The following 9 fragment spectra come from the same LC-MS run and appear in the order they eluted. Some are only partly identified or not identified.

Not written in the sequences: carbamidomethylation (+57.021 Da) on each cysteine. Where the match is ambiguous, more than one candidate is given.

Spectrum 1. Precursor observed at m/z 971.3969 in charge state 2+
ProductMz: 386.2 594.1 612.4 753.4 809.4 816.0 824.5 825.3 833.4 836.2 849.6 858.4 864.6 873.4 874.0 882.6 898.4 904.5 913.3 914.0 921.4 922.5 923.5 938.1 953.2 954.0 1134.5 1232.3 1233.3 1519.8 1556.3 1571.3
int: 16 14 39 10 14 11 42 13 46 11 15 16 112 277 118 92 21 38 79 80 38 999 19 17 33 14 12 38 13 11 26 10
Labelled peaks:
- 386.2: y(4)
- 612.4: y(6) +PE
- 898.4: b(16) 2+
- 921.4: b(8)-H3PO4
- 1232.3: b(11)-H3PO4
- 922.5: precursor-H3PO4 2+
- 1233.3: b(11)-H3PO4 isotope
Rank 1: RVS(+79.97)SSRS(+79.97)VSGS(+79.97)PEPAAK, 0.20; RVS(+79.97)SS(+79.97)RSVSGS(+79.97)PEPAAK, 0.15; RVS(+79.97)S(+79.97)SRSVSGS(+79.97)PEPAAK, 0.15; RVSS(+79.97)SRS(+79.97)VSGS(+79.97)PEPAAK, 0.15

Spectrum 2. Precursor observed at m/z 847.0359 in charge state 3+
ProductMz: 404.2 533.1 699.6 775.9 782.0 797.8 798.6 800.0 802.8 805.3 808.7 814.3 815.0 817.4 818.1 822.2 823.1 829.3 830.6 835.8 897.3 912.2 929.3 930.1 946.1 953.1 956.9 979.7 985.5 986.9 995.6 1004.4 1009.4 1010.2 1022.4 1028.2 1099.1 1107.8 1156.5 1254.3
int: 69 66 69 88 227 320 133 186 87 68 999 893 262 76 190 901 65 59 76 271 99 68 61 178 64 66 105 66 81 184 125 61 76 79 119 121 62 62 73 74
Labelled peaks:
- 404.2: y(3) +CPK
- 533.1: y(4) +E
- 912.2: y(7) +S(+79.97)LV
- 986.9: y(17) 2+
- 1009.4: y(8)-H2O
- 782.0: y(14)-H2O 2+
- 1107.8: y(20)-H3PO4 2+
Rank 1: VKATS(+79.97)PKS(+79.97)PSAALNDS(+79.97)LVECPK, 0.55; VKATS(+79.97)PKSPS(+79.97)AALNDS(+79.97)LVECPK, 0.20; VKAT(+79.97)SPKS(+79.97)PSAALNDS(+79.97)LVECPK, 0.05

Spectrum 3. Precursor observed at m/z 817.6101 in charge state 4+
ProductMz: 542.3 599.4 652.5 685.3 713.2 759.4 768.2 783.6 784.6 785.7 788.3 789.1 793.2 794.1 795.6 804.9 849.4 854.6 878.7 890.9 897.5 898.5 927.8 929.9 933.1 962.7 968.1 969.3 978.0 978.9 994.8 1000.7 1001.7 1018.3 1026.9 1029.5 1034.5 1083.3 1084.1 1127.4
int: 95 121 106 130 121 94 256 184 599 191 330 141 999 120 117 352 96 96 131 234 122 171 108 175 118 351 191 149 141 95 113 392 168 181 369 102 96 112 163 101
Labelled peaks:
- 1026.9: y(17) 2+
- 1127.4: y(19) 2+ +SL
- 962.7: y(25) 3+
- 1000.7: y(26) 3+ +N
- 804.9: y(14)-H3PO4 2+
- 978.0: y(17)-H3PO4 2+
- 1034.5: y(18)-H3PO4 2+
- 793.2: precursor-H3PO4 4+
Rank 1: GPLNSESSNQSLCSVGS(+79.97)LSDKEVET(+79.97)PEKK picked at isotope +1, 0.35; GPLNSESSNQSLCSVGSLS(+79.97)DKEVET(+79.97)PEKK picked at isotope +1, 0.20; GPLNSESSNQSLCSVGS(+79.97)LS(+79.97)DKEVETPEKK picked at isotope +1, 0.15; GPLNSESSNQSLCS(+79.97)VGSLSDKEVET(+79.97)PEKK picked at isotope +1, 0.10

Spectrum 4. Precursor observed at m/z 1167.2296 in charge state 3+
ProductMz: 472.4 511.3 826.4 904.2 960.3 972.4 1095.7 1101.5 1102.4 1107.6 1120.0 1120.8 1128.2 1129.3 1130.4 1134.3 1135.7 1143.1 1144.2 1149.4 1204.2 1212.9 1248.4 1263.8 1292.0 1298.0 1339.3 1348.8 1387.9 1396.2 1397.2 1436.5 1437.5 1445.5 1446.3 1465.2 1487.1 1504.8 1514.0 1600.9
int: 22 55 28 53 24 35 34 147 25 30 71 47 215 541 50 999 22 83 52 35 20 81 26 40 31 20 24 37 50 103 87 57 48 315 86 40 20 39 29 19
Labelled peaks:
- 472.4: y(4)
- 904.2: y(18) 2+
- 1212.9: y(23) 2+
- 1292.0: y(25) 2+ +SA
- 1445.5: y(28) 2+ +PPL
- 1143.1: y(32) 3+
- 1204.2: y(23)-H2O 2+
- 1487.1: y(29)-H3PO4 2+
- 511.3: b(5)-H3PO4
- 1465.2: b(29)-H3PO4 2+
- 1514.0: b(30)-H3PO4 2+
- 1129.3: b(22)-H3PO4 2+ or y(22) 2+
- 1134.3: precursor-H3PO4 3+
Rank 1: AKVET(+79.97)PPLSAS(+79.97)PPQ(+0.98)QRPPGPGTGDSAQTLPSLR picked at isotope +1, 0.60; AKVET(+79.97)PPLSAS(+79.97)PPQQ(+0.98)RPPGPGTGDSAQTLPSLR picked at isotope +1, 0.15; AKVET(+79.97)PPLSAS(+79.97)PPQQRPPGPGTGDSAQ(+0.98)TLPSLR picked at isotope +1, 0.10
Protein's organism: Mus musculus

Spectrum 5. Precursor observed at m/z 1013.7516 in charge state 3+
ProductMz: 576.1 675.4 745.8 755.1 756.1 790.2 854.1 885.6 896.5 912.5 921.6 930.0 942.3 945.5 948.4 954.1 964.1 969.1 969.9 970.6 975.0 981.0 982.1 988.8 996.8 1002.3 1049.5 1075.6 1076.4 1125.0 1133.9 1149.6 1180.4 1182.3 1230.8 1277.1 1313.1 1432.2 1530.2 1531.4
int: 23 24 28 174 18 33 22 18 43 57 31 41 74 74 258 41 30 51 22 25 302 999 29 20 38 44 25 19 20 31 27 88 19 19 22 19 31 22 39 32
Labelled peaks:
- 675.4: y(6)
- 790.2: y(7) +D
- 1002.3: y(9) +PD
- 1149.6: y(10) +F
- 755.1: y(13) 2+ +PFD
- 1530.2: b(14)
- 945.5: b(17) 2+ +PFD
- 1125.0: b(20) 2+ +FPD
- 745.8: y(13)-H2O 2+
- 896.5: b(17)-H3PO4 2+
- 981.0: precursor-H3PO4 3+
- 1531.4: b(14) isotope
Rank 1: MGQAGS(+79.97)TISNS(+79.97)HAQPFDFPDDSQNAKK picked at isotope +1, 0.25; MGQAGS(+79.97)TIS(+79.97)NSHAQPFDFPDDSQNAKK picked at isotope +1, 0.25; MGQAGSTIS(+79.97)NS(+79.97)HAQPFDFPDDSQNAKK picked at isotope +1, 0.10; MGQAGS(+79.97)T(+79.97)ISNSHAQPFDFPDDSQNAKK picked at isotope +1, 0.10

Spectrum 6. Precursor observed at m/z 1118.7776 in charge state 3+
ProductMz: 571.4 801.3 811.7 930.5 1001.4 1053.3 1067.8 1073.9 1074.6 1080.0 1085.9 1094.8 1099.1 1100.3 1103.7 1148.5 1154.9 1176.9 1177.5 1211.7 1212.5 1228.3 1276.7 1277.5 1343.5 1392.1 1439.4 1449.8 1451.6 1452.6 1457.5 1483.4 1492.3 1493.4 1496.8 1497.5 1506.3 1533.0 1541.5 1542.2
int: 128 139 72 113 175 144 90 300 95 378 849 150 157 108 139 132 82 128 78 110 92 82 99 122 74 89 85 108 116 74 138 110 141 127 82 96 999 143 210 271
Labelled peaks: nothing assigned
Rank 1: unidentified

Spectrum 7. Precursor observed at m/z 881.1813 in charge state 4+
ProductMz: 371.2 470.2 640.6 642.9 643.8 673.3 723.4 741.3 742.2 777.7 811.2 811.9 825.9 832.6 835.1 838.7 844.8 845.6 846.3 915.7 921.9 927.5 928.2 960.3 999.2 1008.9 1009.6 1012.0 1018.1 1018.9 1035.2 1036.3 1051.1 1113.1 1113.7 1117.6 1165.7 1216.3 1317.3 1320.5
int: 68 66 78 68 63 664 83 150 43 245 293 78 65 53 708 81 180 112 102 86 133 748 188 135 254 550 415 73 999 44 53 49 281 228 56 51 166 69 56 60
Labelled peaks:
- 1008.9: y(17) 2+
- 673.3: y(17) 3+
- 1165.7: y(20) 2+ +PTD
- 1216.3: y(21) 2+ +T
- 811.2: y(21) 3+
- 844.8: y(22) 3+ +T
- 927.5: y(24) 3+ +FT
- 999.2: y(26) 3+ +DV
- 1018.1: y(27) 3+ +G
- 1051.1: y(28) 3+ +V
- 1113.1: y(29) 3+ +W
- 371.2: b(3) +LAW
- 470.2: b(4) +V
- 741.3: b(7) +GDV
- 928.2: b(17) 2+
- 1035.2: b(19) 2+ +LT
- 723.4: b(7)-H2O
- 777.7: y(20) 3+ or y(13) 2+
- 960.3: y(17)-H3PO4 2+ or y(16) 2+
- 742.2: b(7) isotope
Rank 1: LAWVGDVFTTTPTDPRPLTS(+79.97)PLRQAADEEEK picked at isotope +1, 0.65; LAWVGDVFTTTPTDPRPLTS(+79.97)PLRQ(+0.98)AADEEEK, 0.25; LAWVGDVFTTTPTDPRPLT(+79.97)SPLRQAADEEEK picked at isotope +1, 0.05
Protein's organism: Mus musculus

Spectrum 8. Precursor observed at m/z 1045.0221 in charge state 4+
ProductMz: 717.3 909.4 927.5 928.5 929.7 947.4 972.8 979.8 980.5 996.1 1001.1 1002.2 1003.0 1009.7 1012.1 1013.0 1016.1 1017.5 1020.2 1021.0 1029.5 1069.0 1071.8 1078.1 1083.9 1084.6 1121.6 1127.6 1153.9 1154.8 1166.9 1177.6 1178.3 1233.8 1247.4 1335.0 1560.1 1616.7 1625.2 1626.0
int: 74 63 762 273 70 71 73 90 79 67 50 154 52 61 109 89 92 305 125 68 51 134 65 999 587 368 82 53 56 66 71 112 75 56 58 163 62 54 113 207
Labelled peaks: nothing assigned
Rank 1: unassigned

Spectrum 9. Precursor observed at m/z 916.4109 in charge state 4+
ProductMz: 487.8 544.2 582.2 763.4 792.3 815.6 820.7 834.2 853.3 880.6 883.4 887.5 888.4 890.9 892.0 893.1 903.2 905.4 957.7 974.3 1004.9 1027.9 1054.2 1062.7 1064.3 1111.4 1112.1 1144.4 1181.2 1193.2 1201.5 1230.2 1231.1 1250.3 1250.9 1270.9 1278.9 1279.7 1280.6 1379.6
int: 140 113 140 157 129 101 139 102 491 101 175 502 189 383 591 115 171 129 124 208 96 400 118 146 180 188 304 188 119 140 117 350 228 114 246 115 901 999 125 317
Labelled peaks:
- 815.6: y(13) 2+
- 1027.9: y(16) 2+ +T(+79.97)DE
- 1111.4: y(17) 2+ +S(+79.97)
- 1193.2: y(18) 2+ +Y
- 1250.9: y(19) 2+ +D
- 834.2: y(19) 3+
- 1278.9: y(20) 2+ +G
- 853.3: y(20) 3+
- 890.9: y(21) 3+ +L
- 957.7: y(23) 3+ +LS
- 582.2: b(5)
- 792.3: b(7) +PL
- 905.4: b(8) +L
- 1062.7: y(17)-H3PO4 2+
- 1201.5: y(19)-H3PO4 2+
- 1230.2: y(20)-H3PO4 2+
- 887.5: b(8)-H2O
- 892.0: precursor-H3PO4 4+
- 888.4: b(8)-H2O isotope
Rank 1: NPEIQPLLSLGDYS(+79.97)T(+79.97)DEEEDEFLDKQHVIK picked at isotope +1, 0.75; NPEIQPLLSLGDY(+79.97)S(+79.97)TDEEEDEFLDKQHVIK picked at isotope +1, 0.05

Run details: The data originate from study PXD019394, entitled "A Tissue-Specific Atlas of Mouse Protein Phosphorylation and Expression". Derived from Mus musculus. Recorded for this sample: run type: fraction series; material: testis; extract: phosphopeptides, SCX-IMAC enrichment; fraction: 8. Enzyme used for proteolysis: trypsin. The fragmentation method was CID, and the measurements were made on LTQ Orbitrap. Expect fragment mass errors of up to 0.5 m/z.